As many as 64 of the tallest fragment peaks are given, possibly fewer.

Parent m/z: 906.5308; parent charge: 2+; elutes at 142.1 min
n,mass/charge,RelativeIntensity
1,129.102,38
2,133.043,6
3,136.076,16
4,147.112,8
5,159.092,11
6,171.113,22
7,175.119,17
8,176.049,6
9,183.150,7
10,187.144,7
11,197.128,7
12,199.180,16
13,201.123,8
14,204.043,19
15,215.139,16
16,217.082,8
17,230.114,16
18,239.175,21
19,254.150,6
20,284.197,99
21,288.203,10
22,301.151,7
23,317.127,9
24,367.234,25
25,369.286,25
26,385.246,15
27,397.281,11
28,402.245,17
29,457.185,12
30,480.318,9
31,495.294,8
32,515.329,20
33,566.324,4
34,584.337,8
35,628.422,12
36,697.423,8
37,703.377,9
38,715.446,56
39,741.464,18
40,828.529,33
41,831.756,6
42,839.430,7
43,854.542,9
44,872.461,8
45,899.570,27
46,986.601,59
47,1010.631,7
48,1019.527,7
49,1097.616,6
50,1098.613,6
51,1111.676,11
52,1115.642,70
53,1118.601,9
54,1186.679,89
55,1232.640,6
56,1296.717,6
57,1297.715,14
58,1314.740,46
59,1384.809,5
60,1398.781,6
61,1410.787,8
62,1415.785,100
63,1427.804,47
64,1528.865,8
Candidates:
  IGLITQAESAISLLNLR, probability 0.99
Formula: C80H142N22O25; Monoisotopic mass: 1811.0516 Da; Mass error: -2.5 ppm; Explained intensity: 67%; Bonds covered: 14 of 16; Observed mass: 1811.047 Da; Order not fixed by the main ion series: I1-G2, S12-L13
Peak assignments: 1415.785 [y13]; 284.197 [b3]; 1186.679 [y11]; 1115.642 [y10]; 986.601 [y9]; 715.446 [y6]; 1314.740 [y12]; 828.529 [y7]; 899.570 [y8]; 369.286 [a4]; 171.113 [b2]; 515.329 [y4]; 402.245 [y3]; 175.119 [y1]; 230.114 [int TQ]; 215.139 [int IT]; 385.246 [int GLIT]; 397.281 [b4]; 288.203 [y2]; 480.318 [b5-18]; 1528.865 [y14]; 201.123 [int IS]; 697.423 [b7]; 217.082 [int ES]; 301.151 [int TQA]; 197.128 [int IT-18]; 187.144 [int IT-28]; 1296.717 [y12-18]; 1098.613 [y10-17]; 1097.616 [b11]

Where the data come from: Taxon: Nematostella vectensis. Digest: trypsin. Instrument: Q Exactive, HCD.